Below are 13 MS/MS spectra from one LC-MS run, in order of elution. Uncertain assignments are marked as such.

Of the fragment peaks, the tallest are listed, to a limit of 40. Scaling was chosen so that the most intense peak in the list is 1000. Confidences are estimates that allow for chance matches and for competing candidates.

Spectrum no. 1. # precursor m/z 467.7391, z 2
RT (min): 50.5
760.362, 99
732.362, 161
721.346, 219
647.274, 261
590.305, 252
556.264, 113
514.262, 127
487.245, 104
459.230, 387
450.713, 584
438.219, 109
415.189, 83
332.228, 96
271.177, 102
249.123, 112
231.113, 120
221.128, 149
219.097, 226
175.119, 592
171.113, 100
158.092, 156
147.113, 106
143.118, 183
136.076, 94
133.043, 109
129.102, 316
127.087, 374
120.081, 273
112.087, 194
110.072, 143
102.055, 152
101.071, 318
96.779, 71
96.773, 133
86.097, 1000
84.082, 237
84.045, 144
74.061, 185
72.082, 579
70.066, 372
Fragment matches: 175.119 y1 | 590.305 y5 | 721.346 y6 | 487.245 b4 | 647.274 b5 | 760.362 b6 | 158.092 y1-NH3 | 271.177 y2-NH3 | 732.362 a6 | 459.230 precursor-NH3 2+ | 86.097 immonium L/I | 112.087 immonium R-NH3 | 133.043 immonium C(cam)
Likeliest peptide: [Carbamidomethyl]-RMAAC[Carbamidomethyl]LR
How sure: 75%
Runners-up: another sequence or form, probability 25%
Observed mass: 933.464 Da

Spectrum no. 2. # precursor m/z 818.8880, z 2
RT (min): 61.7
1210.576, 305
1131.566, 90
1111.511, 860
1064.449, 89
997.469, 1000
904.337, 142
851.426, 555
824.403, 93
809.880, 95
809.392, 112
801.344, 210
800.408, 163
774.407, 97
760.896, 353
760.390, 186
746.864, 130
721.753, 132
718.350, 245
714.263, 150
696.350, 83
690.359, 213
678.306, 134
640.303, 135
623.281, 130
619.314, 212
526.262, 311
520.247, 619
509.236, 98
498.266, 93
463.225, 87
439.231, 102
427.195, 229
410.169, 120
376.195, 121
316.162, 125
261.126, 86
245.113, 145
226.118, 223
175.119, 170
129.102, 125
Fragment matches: no ion series assigned
Likeliest peptide: no confident match
Observed mass: 1635.761 Da

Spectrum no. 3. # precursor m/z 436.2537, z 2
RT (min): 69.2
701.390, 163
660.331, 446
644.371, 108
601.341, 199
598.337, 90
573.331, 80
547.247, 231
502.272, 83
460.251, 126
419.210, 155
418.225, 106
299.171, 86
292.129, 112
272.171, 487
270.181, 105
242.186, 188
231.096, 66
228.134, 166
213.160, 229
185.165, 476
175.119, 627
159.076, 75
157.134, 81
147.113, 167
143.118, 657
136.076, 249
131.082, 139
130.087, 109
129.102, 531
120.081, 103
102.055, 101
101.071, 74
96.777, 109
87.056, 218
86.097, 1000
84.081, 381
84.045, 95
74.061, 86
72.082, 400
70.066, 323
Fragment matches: 175.119 y1 | 460.251 y4 | 573.331 y5 | 644.371 y6 | 701.390 y7 | 228.134 b2 | 299.171 b3 | 143.118 a1 | 70.066 immonium P | 74.061 immonium T | 86.097 immonium L/I
Likeliest peptide: [Carbamidomethyl]-LGALSPTR
How sure: 85%
Runners-up: another sequence or form, probability 15%
Theoretical neutral mass: 870.4923 Da
Bonds covered: 5 of 7
Observed mass: 870.493 Da
Order not fixed by the main ion series: S5-T7

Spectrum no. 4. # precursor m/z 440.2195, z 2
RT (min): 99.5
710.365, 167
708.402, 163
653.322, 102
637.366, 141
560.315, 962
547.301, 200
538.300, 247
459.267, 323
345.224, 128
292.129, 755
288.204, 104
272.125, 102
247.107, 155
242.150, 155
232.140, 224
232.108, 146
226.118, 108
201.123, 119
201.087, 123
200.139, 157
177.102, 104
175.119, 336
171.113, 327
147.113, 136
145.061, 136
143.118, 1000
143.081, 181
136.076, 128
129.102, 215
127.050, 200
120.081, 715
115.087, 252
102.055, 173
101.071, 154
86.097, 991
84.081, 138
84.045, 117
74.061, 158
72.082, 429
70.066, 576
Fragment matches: 175.119 y1 | 232.140 y2 | 345.224 y3 | 459.267 y4 | 560.315 y5 | 145.061 a1 | 292.129 a2 | 143.118 LG-CO internal | 171.113 LG internal | 74.061 immonium T | 86.097 immonium L/I | 120.081 immonium F
Likeliest peptide: [Carbamidomethyl]-DFTNLGR
How sure: 60%
Runners-up: D[Carbamidomethyl]FTNLGR, probability 10%; another sequence or form, probability 30%
Observed mass: 878.424 Da

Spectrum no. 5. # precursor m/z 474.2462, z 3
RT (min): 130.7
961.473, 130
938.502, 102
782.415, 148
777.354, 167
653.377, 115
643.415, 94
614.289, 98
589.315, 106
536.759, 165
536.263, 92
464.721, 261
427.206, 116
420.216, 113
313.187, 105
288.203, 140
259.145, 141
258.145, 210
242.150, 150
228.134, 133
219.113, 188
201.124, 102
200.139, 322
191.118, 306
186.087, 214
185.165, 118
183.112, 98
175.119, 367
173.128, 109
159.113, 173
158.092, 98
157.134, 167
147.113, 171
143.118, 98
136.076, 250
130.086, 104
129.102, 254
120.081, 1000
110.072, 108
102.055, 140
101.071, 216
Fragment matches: 147.113 y1 | 614.289 y5 | 777.354 y6 | 961.473 y8 | 219.113 b2 | 129.102 y1-H2O | 130.086 y1-NH3 | 258.145 y2-H2O | 536.263 y9-H2O 2+ | 536.759 y9-NH3 2+ | 191.118 a2 | 242.150 LQ internal | 313.187 ALQ internal | 101.071 immonium Q | 102.055 immonium E | 110.072 immonium H | 120.081 immonium F | 136.076 immonium Y
Likeliest peptide: FALQALYGH[Carbamidomethyl]SEK
How sure: 50%
Runners-up: FALQALYGHSE[Carbamidomethyl]K, probability 20%; another sequence or form, probability 30%
Observed mass: 1419.717 Da

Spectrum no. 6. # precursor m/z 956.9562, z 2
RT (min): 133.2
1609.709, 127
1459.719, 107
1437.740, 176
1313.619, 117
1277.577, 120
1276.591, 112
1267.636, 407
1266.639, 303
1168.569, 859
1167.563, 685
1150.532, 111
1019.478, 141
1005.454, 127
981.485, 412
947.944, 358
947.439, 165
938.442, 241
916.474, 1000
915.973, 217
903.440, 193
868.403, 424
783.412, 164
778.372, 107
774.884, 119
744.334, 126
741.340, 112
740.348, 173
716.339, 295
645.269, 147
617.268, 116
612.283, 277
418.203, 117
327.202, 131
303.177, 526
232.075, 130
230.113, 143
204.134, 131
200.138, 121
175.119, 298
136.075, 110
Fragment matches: 175.119 y1 | 303.177 y2 | 418.203 y3 | 612.283 y5 | 740.348 y6 | 868.403 y7 | 981.485 y8 | 1167.563 y9 | 1266.639 y10 | 232.075 b2 | 645.269 b6 | 744.334 b7 | 1150.532 y9-NH3 | 617.268 a6 | 716.339 a7 | 947.439 precursor-NH3 2+ | 947.944 precursor-NH3 2+ M+1 | 1168.569 y9 M+1 | 1267.636 y10 M+1
Likeliest peptide: AC[Carbamidomethyl]DQGLVWLQQGHDQR via the M+2 peak
How sure: 99%
Theoretical neutral mass: 1909.8853 Da
Bonds covered: 10 of 15
Observed mass: 1911.898 Da (M+2 peak)
Order not fixed by the main ion series: A1-C2, D3-L6, G12-H13

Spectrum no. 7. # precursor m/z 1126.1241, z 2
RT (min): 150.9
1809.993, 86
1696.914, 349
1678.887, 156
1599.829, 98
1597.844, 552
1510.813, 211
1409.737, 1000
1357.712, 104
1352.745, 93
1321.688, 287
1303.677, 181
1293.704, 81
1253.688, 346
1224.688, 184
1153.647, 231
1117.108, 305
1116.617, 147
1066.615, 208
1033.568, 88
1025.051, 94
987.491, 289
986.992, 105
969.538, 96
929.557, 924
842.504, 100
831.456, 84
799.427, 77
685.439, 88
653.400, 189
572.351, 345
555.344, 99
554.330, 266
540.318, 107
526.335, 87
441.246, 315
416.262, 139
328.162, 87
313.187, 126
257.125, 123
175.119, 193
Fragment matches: 175.119 y1 | 416.262 y3 | 572.351 y5 | 685.439 y6 | 929.557 y8 | 1066.615 y9 | 1153.647 y10 | 1224.688 y11 | 1352.745 y12 | 1510.813 y14 | 1597.844 y15 | 799.427 y15 2+ | 1696.914 y16 | 1809.993 y17 | 969.538 y18 2+ | 1033.568 y19 2+ | 313.187 b3 | 441.246 b4 | 554.330 b5 | 653.400 b6 | 1321.688 b13 | 1678.887 b16 | 1025.051 y19-NH3 2+ | 1303.677 b13-H2O | 526.335 a5 | 1116.617 precursor-H2O 2+ | 1117.108 precursor-NH3 2+ | 257.125 QQ internal | 328.162 AQQ internal
Likeliest peptide: IAQQIVSTGQASHPFIGVQLR via the M+1 peak
How sure: 99%
Theoretical neutral mass: 2249.2280 Da
Bonds covered: 15 of 20
Observed mass: 2250.234 Da (M+1 peak)
Order not fixed by the main ion series: I1-A2, T8-G9, P14-F15, G17-V18, Q19-L20

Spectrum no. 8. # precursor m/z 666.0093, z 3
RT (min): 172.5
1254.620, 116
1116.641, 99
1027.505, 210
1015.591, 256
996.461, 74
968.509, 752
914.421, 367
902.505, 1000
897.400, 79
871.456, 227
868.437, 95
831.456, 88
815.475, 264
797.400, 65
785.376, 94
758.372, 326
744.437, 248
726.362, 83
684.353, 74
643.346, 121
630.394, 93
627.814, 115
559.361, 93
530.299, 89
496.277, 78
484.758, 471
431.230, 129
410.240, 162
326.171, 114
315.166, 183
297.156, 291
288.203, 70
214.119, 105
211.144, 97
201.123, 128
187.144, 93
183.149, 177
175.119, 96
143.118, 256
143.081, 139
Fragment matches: 496.277 y4 | 643.346 y5 | 758.372 y6 | 871.456 y7 | 968.509 y8 | 484.758 y8 2+ | 785.376 b7 | 914.421 b8 | 1027.505 b9 | 897.400 b8-NH3 | 326.171 PLD internal
Likeliest peptide: LKAENNDELPLDFTFTK via the M+1 peak
How sure: 90%
Theoretical neutral mass: 1993.9997 Da
Bonds covered: 7 of 16
Observed mass: 1995.006 Da (M+1 peak)
Order not fixed by the main ion series: L1-D7, T14-K17

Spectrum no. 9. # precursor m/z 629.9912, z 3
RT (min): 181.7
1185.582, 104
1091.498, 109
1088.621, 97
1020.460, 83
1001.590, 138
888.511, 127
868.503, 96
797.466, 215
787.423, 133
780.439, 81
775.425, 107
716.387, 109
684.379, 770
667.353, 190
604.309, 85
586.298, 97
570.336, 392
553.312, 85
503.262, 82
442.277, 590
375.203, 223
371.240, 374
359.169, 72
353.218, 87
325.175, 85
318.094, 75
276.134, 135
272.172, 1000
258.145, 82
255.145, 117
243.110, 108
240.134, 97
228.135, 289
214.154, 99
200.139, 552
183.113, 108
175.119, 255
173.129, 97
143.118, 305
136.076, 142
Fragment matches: 175.119 y1 | 272.172 y2 | 371.240 y3 | 442.277 y4 | 570.336 y5 | 684.379 y6 | 797.466 y7 | 868.503 y8 | 1185.582 y11 | 228.135 b2 | 375.203 b3 | 503.262 b4 | 604.309 b5 | 1020.460 b9 | 1091.498 b10 | 255.145 y2-NH3 | 553.312 y5-NH3 | 667.353 y6-NH3 | 780.439 y7-NH3 | 586.298 b5-H2O | 200.139 a2 | 243.110 NQ internal | 276.134 FQ internal | 318.094 DSD internal
Likeliest peptide: NLFQTVDSDALNQAVPR
How sure: 99%
Theoretical neutral mass: 1886.9486 Da
Bonds covered: 13 of 16
Observed mass: 1886.952 Da
Peptide ends: one end was not made by the enzyme
Order not fixed by the main ion series: N1-L2, D7-D9

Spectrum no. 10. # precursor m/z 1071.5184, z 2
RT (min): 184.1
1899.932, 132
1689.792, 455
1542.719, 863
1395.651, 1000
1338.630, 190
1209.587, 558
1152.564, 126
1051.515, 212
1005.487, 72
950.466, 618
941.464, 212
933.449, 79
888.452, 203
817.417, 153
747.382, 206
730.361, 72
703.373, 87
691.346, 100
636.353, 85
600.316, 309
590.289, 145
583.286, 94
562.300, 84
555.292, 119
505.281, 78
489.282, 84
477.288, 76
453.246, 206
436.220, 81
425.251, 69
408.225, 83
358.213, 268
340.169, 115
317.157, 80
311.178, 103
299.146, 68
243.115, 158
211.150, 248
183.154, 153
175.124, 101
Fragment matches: 590.289 y5 | 703.373 y6 | 817.417 y7 | 888.452 y8 | 1051.515 y9 | 1152.564 y10 | 1209.587 y11 | 1338.630 y12 | 1395.651 y13 | 1542.719 y14 | 1689.792 y15 | 1899.932 y17 | 950.466 y17 2+ | 453.246 b5 | 600.316 b6 | 747.382 b7 | 933.449 b9 | 941.464 y17-H2O 2+ | 1005.487 y18-H2O 2+ | 436.220 b5-NH3 | 583.286 b6-NH3 | 730.361 b7-NH3 | 425.251 a5 | 358.213 PLF internal | 408.225 LFF internal | 505.281 PLFF internal | 562.300 PLFFG internal | 691.346 PLFFGE internal
Likeliest peptide: GGQPLFFGEGTYANLS[Formyl]QTAR
How sure: 55%
Runners-up: GGQPLFFGEGTYANLSQT[Formyl]AR, probability 35%; another sequence or form, probability 10%
Observed mass: 2141.022 Da

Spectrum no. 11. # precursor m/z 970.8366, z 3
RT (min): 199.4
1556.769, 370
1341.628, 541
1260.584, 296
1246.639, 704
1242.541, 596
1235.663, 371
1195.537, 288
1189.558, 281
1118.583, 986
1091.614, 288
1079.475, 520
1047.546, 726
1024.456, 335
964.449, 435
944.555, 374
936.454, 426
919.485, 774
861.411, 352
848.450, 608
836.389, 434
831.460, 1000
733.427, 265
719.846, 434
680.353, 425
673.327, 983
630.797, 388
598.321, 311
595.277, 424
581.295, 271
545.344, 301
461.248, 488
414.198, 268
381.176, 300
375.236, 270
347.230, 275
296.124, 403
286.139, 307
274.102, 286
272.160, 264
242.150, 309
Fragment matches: 375.236 y3 | 545.344 y5 | 733.427 y7 | 848.450 y8 | 919.485 y9 | 1047.546 y10 | 1118.583 y11 | 1246.639 y12 | 414.198 b4 | 598.321 b6 | 1341.628 b15 | 272.160 TGL internal | 274.102 ASD internal | 286.139 AVD internal
Likeliest peptide: GLGE[Carbamidomethyl]LAVDGGAAASDPLLQAQADSTGLTVR
How sure: 20%
Runners-up: [Carbamidomethyl]-GLGELAVDGGAAASDPLLQAQADSTGLTVR, probability 10%; another sequence or form, probability 70%
Observed mass: 2909.488 Da

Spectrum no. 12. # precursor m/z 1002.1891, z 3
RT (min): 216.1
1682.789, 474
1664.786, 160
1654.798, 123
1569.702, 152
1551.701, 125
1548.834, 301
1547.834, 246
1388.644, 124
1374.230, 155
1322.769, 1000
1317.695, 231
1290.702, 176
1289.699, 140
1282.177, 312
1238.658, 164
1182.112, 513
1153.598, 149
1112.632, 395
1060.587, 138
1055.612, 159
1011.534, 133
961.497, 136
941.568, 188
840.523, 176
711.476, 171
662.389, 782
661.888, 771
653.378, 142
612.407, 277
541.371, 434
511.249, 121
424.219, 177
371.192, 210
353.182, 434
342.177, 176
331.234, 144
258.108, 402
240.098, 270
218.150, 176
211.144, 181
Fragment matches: 218.150 y2 | 331.234 y3 | 541.371 y5 | 612.407 y6 | 711.476 y7 | 840.523 y8 | 941.568 y9 | 1055.612 y10 | 1112.632 y11 | 1322.769 y13 | 661.888 y13 2+ | 961.497 y18 2+ | 1153.598 y22 2+ | 1182.112 y23 2+ | 1238.658 y24 2+ | 1282.177 y25 2+ | 1317.695 y26 2+ | 1374.230 y27 2+ | 258.108 b2 | 371.192 b3 | 1569.702 b15 | 1682.789 b16 | 653.378 y13-NH3 2+ | 240.098 b2-H2O | 353.182 b3-H2O | 424.219 b4-H2O | 511.249 b5-H2O | 1388.644 b14-H2O | 1551.701 b15-H2O | 1664.786 b16-H2O | 1654.798 a16 | 211.144 LP internal | 662.389 y13 2+ M+1
Likeliest peptide: EQLASLGGEVVGEDYLPLGNTEVAPIIAK plus a sodium ion in place of a proton (+21.982 Da), site not determined
How sure: 90%
Observed mass: 3003.545 Da

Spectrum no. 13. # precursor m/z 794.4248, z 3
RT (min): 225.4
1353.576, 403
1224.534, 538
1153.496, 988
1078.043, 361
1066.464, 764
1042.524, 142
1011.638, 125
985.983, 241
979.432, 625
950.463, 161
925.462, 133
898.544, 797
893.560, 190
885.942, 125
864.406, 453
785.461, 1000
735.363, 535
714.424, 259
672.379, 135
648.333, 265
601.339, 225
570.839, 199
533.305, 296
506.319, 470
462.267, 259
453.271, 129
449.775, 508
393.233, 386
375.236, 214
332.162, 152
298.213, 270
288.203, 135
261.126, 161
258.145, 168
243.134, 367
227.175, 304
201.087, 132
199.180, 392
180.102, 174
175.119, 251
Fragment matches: 885.942 y16 2+ | 950.463 y17 2+ | 985.983 y18 2+ | 1042.524 y19 2+ | 1078.043 y20 2+ | 227.175 b2 | 298.213 b3 | 258.145 y2-H2O | 199.180 a2
Likeliest peptide: LIALAEAGSEPTLLESFLIDEK and a sodium ion in place of a proton (+21.982 Da), position not fixed by the fragments
How sure: 40%
Runners-up: another sequence or form, probability 60%
Observed mass: 2380.253 Da

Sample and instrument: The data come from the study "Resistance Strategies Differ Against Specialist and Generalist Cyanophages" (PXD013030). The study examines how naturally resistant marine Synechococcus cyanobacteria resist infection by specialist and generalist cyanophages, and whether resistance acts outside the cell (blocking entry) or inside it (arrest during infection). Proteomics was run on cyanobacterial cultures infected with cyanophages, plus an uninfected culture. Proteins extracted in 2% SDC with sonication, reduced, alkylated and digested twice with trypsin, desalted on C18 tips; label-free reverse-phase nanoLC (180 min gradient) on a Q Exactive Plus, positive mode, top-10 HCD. The sample: organism: Synechococcus; treatment: cyanophage infection. The peptides result from digestion with trypsin. Ions fragmented via HCD.